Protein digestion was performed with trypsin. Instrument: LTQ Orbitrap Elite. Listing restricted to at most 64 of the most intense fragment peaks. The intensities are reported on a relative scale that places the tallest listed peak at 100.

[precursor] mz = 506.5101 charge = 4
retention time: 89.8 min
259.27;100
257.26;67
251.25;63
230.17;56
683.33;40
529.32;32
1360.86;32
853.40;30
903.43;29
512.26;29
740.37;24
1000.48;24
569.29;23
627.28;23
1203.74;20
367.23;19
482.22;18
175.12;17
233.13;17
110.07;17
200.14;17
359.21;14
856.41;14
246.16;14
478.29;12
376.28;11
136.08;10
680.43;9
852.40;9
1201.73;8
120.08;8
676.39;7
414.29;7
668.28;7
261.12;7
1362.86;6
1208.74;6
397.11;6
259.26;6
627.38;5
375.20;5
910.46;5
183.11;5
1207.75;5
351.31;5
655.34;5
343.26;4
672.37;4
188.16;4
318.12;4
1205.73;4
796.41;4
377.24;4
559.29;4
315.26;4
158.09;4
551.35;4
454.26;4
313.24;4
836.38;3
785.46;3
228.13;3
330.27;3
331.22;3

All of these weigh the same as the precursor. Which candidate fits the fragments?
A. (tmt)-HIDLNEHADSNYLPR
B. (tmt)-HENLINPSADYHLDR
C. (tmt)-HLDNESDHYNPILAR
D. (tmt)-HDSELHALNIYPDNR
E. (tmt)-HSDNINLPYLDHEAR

The answer is E.

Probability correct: 99%
Interpreted peaks:
- immonium H, 110.07
- immonium Y, 136.08
- y1-NH3+, 158.09
- y1+, 175.12
- whole tag, 230.17
- y2+, 246.16
- b1+, 367.23
- y3+, 375.20
- b2+, 454.26
- y4+, 512.26
- b3+, 569.29
- y5+, 627.28
- a4+, 655.34
- b4+, 683.33
- y6+, 740.37
- b5+, 796.41
- y7+, 903.43
- b6+, 910.46
- y8+, 1000.48